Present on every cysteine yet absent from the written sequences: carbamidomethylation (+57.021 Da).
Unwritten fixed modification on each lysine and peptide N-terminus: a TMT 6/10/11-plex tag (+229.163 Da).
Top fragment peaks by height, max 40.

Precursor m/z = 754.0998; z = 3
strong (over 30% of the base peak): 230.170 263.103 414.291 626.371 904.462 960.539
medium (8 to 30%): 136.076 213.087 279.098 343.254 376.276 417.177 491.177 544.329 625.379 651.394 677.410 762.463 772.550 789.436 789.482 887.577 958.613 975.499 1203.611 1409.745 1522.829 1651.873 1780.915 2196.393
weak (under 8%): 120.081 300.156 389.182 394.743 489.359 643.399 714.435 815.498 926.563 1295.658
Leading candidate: LAPDYDALDVAN[Deamidated]KIGII
Conf.: 0.99
Modified residues: deamidation on N12; Theoretical neutral mass: 2259.2768 Da; Matched intensity: 49%; Bonds covered: 10 of 16; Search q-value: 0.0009; Protein: Large ribosomal subunit protein uL23 (RPL23A, P62750); Position in protein: 140-156; Species: Homo sapiens; Observed mass: 2259.278 Da; Residues whose order the peaks leave open: P3-D4, L8-D9, K13-I17
Peaks accounted for: 772.550 y5 | 887.577 y6 | 958.613 y7 | 643.399 y10^2 | 343.254 b1 | 414.291 b2 | 626.371 b4 | 789.436 b5 | 904.462 b6 | 975.499 b7 | 1203.611 b9 | 300.156 internal-DAL | 491.177 internal-PDYD | 544.329 internal-AN[Deamidated]K | 136.076 imm(Y) | 230.170 cleaved tag

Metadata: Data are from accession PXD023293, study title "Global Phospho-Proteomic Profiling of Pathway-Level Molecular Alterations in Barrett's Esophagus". organism=Homo sapiens. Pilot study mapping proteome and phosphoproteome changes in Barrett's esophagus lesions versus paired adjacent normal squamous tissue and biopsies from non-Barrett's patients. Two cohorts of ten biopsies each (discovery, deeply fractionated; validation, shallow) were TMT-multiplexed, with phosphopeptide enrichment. Experimental condition: material: esophageal biopsy; multiplexed: Barrett's esophagus, paired adjacent normal and non-Barrett's control biopsies. Protein cleavage by trypsin. Instrument: Q Exactive HF-X. Fragment m/z values are singly charged equivalents where a charge could be assigned, and as recorded otherwise.